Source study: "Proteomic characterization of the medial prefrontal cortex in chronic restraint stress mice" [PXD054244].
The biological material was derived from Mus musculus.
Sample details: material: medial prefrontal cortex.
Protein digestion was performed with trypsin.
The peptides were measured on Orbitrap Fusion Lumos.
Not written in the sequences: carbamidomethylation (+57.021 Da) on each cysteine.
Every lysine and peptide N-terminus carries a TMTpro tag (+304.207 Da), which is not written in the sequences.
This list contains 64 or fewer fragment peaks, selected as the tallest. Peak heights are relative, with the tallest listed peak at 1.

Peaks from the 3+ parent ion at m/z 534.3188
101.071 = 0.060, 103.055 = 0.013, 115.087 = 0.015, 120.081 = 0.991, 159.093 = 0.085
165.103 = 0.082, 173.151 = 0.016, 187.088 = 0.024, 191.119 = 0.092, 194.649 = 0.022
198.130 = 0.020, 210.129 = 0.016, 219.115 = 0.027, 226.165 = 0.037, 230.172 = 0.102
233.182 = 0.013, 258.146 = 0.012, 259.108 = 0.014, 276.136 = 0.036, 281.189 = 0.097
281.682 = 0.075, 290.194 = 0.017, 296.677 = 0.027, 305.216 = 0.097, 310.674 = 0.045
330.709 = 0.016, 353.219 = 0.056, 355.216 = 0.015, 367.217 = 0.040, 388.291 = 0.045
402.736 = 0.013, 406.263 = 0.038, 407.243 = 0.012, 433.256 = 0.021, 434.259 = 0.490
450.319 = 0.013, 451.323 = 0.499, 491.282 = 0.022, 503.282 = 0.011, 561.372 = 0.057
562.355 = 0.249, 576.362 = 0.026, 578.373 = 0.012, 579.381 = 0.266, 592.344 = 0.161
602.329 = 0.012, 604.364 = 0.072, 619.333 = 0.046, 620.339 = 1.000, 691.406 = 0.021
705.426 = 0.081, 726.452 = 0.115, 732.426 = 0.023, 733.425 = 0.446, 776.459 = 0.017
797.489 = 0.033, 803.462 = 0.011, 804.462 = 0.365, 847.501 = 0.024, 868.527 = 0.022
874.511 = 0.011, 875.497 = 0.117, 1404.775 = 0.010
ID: EWIAAFQK
ID confidence: 99%
Elemental formula: C64[13C]14H119N13[15N]4O18
Calculated monoisotopic mass: 1599.9270 Da
Matched intensity: 84%
Protein: ArfGAP with dual PH domains 1 (Adap1, E9PY16)
Observed mass: 1599.935 Da
Order not shown by the fragments: none
What each peak is: 451.323: y1, 226.165: y1++, 579.381: y2, 290.194: y2++, 726.452: y3, 797.489: y4, 868.527: y5, 434.259: b1, 620.339: b2, 733.425: b3, 804.462: b4, 875.497: b5, 561.372: y2-H2O, 562.355: y2-NH3, 281.682: y2-NH3++, 355.216: y3-NH3++, 602.329: b2-H2O, 406.263: a1, 592.344: a2, 705.426: a3, 847.501: a5, 191.119: int. AF-CO, 219.115: int. AF, 276.136: int. FQ, 101.071: immonium Q, 120.081: immonium F, 159.093: immonium W, 305.216: intact tag